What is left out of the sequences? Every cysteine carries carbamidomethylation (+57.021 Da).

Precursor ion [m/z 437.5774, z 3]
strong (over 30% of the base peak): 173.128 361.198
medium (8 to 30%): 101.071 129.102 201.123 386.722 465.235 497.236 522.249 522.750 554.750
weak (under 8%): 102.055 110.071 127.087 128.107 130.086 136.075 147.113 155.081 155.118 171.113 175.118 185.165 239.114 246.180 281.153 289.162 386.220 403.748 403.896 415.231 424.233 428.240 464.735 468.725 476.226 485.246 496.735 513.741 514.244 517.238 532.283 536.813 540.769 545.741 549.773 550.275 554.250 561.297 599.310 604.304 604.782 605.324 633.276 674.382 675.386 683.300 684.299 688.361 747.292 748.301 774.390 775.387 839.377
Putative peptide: THLINSIKDNR (confidence 90%)
Elemental formula: C55H95N19O18
Precursor mass error: +0.1 ppm
Bonds covered: 5 of 10
Neutral mass: 1309.710 Da
What each peak is: 110.071 imm(H), 175.118 y1, 239.114 b2, 289.162 y2, 403.896 y10 3+, 532.283 y4, 536.813 y9 2+

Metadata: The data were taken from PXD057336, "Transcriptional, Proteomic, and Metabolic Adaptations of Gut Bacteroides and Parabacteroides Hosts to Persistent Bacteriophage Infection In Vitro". Proteolytic enzyme: trypsin. The instrument in this experiment was Orbitrap Exploris 480; ions were fragmented by HCD.